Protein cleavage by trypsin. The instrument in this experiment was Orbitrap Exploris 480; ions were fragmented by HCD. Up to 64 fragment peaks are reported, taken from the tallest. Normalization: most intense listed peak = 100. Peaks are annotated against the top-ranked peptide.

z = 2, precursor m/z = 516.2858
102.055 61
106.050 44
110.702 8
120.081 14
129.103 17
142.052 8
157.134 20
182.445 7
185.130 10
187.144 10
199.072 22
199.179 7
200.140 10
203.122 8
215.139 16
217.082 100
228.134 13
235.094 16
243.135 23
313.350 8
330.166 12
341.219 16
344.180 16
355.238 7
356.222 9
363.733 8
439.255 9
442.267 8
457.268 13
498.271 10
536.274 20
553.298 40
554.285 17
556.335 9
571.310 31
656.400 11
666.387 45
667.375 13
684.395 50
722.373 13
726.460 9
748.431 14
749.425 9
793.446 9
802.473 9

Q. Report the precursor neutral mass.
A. Taking the proton mass 1.00728 off the m/z and then multiplying by 2 gives 1030.557 Da.

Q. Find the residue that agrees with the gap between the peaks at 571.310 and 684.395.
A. gap=113.085; residue=leucine or isoleucine (L/I); residue mass=113.084

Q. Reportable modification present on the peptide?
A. No reportable modification.

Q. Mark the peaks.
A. 106.050 y1, 235.094 y2, 228.134 b2, 341.219 b3, 442.267 b4, 571.310 b5, 684.395 b6, 217.082 y2-H2O, 330.166 y3-H2O, 553.298 b5-H2O, 554.285 b5-NH3, 666.387 b6-H2O, 200.140 a2, 656.400 a6, 187.144 internal LT-CO, 215.139 internal LT, 243.135 internal EL, 344.180 internal LTE, 457.268 internal LTEL, 102.055 immonium E

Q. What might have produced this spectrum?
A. QVLTELLES [99%]

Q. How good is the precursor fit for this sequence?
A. Theory gives m/z 516.2846; the error is then +2.3 ppm.